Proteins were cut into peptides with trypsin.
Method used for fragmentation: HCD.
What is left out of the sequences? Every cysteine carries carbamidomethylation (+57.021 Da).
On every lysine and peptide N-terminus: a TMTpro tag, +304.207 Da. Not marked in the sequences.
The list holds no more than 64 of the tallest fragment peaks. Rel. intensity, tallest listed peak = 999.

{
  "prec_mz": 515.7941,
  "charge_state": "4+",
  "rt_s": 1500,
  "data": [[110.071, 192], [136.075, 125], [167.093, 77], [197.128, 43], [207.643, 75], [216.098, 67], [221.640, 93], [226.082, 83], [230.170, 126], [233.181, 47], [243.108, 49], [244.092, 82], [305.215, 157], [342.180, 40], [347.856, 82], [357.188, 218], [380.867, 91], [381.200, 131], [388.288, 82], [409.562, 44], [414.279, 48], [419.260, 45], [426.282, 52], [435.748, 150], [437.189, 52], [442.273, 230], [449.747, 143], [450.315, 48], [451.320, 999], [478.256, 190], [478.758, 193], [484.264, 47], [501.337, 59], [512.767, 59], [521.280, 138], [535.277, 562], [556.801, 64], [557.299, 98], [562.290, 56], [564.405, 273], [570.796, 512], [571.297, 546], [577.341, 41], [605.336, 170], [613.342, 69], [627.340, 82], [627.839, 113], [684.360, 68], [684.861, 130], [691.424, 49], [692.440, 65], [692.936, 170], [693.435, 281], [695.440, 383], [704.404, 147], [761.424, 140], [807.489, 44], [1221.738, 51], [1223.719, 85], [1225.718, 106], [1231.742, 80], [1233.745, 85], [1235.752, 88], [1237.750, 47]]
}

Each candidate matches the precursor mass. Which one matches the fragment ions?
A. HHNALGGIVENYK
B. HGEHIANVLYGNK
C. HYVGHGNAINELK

(C)
For the b and y ions, the match counts are 3 for A, 3 for B and 16 for C.

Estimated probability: 0.99
Labelled peaks: 451.320 [y1+]; 535.277 [b7++]; 571.297 [b8++ isotope]; 570.796 [b8++]; 564.405 [y2+]; 442.273 [b1+]; 357.188 [b7+++]; 478.758 [b6++ isotope]; 110.071 [Imm-H]; 478.256 [b6++]; 605.336 [b2+]; 305.215 [whole tag]; 704.404 [b3+]; 449.747 [b5++]; 761.424 [b4+]; 136.075 [Imm-Y]; 627.839 [b9++ isotope]; 221.640 [b1++]; 380.867 [b8+++]; 226.082 [int. NE-H2O]; 244.092 [int. NE]; 627.340 [b9++]; 684.360 [b10++]; 216.098 [int. NE-CO]; 243.108 [int. GNA]; 414.279 [a1+]; 807.489 [y4+]; 577.341 [a2+]